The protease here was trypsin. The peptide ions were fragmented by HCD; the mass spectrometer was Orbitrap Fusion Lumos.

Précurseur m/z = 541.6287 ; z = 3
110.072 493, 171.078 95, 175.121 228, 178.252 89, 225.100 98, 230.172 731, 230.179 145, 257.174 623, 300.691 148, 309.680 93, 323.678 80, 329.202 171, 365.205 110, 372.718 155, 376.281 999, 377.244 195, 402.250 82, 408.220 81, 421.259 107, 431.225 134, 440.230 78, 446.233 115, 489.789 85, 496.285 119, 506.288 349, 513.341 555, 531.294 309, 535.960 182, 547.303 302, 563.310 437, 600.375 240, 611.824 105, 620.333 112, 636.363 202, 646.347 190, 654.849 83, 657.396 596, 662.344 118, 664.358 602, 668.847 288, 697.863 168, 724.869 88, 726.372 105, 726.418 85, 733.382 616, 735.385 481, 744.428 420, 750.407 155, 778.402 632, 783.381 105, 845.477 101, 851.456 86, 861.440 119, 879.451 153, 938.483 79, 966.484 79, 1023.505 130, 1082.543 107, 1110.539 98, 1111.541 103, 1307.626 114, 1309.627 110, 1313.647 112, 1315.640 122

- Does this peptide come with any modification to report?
  Yes, report a TMT 6/10/11-plex tag on the N-terminus and a TMT 6/10/11-plex tag on K11.

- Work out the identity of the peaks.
  376.281 y1 +K(+229.16), 513.341 y2 +H, 257.174 y2^2, 600.375 y3 +S, 300.691 y3^2, 657.396 y4 +G, 329.202 y4^2, 744.428 y5 +S, 372.718 y5^2, 845.477 y6 +T, 377.244 b1 +(+229.16)-F, 506.288 b2 +E, 563.310 b3 +G, 664.358 b4 +T, 778.402 b5 +N, 879.451 b6 +T, 966.484 b7 +S, 1023.505 b8 +G, 1110.539 b9 +S, 726.418 y5-H2O, 646.347 b4-H2O, 861.440 b6-H2O, 636.363 a4, 750.407 a5, 851.456 a6, 938.483 a7, 1082.543 a9, 225.100 internal SH, 110.072 imm H, 230.172 whole tag, 1111.541 b9+i

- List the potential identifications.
  (+229.16)-FEGTNTSGSHK(+229.16), 0.99

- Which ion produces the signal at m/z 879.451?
  The peak at m/z 879.451 belongs to b6, i.e. the first 6 residues (FEGTNT), charge 1+.

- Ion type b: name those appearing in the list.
  b1, b2, b3, b4, b5, b6, b7, b8 and b9.